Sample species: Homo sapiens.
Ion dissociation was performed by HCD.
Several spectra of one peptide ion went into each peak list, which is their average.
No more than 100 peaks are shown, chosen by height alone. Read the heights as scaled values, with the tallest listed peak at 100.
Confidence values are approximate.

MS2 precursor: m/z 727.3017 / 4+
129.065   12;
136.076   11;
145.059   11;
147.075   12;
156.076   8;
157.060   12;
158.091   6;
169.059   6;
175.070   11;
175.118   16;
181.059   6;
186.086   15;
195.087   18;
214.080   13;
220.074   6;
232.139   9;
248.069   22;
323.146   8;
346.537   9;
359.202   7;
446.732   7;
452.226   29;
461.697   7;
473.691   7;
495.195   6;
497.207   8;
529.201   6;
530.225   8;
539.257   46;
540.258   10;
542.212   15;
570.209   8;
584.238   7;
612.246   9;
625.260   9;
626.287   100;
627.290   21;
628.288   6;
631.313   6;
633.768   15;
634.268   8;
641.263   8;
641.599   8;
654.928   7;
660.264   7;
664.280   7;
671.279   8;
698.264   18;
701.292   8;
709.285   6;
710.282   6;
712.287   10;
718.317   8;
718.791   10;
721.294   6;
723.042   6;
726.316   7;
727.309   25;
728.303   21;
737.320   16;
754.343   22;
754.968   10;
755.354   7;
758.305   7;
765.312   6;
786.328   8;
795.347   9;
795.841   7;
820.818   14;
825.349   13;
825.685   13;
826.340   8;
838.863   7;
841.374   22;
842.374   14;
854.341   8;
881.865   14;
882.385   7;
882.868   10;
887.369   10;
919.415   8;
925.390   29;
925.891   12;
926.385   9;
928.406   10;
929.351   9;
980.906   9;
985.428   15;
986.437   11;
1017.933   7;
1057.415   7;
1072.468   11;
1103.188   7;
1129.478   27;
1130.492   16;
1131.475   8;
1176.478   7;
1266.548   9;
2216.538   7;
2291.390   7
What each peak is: y1 175.118 | y2 232.139 | y4 452.226 | y5 539.257 | y6 626.287 | y7 754.343 | y8 841.374 | y9 928.406 | y10 985.428 | y11 1072.468 | y12 1129.478 | y13 1266.548 | y13++ 633.768 | y16+++ 530.225 | y18++ 881.865 | y19++ 925.390 | y21++ 1017.933 | y26+++ 825.349 | b2 248.069 | b5 570.209 | b7 698.264 | b10 929.351 | b11 1057.415 | b11++ 529.201 | b17++ 820.818 | b19+++ 612.246 | b20+++ 641.263 | b21+++ 660.264 | y1-NH3 158.091 | y7-NH3 737.320 | y13-NH3++ 625.260 | y16-NH3++ 786.328 | y24-H2O++ 1131.475 | a2 220.074 | a5 542.212 | parent-NH3++++ 723.042 | parent++++ 727.309 | int. GA 129.065 | int. SG 145.059 | int. SS-CO 147.075 | int. SS-H2O 157.060 | int. SS 175.070 | int. GQ 186.086 | int. HG 195.087 | int. GQH 323.146 | imm(Y) 136.076 | y5 13C 540.258 | y6 13C 627.290 | y6 13C2 628.288 | y13++ 13C 634.268 | b20+++ 13C 641.599 | y7 13C 755.354 | y26+++ 13C 825.685 | y8 13C 842.374 | y19++ 13C 925.891 | y19++ 13C2 926.385 | y10 13C 986.437 | y12 13C 1130.492
Rank 1: SC[+57.0215]GQHGASSGQSSSHGQHGSGSSQSSGYGR
Confidence: firm
PTMs: carbamidomethylation on C2
Formula: C110H168N44O48S
Share of listed intensity explained: 72%
Protein match: Hornerin (HRNR, Q86YZ3)
Taxon: Homo sapiens
Order not shown by the fragments: S1-C2, G3-Q4, G6-A7, H15-Q17, G27-Y28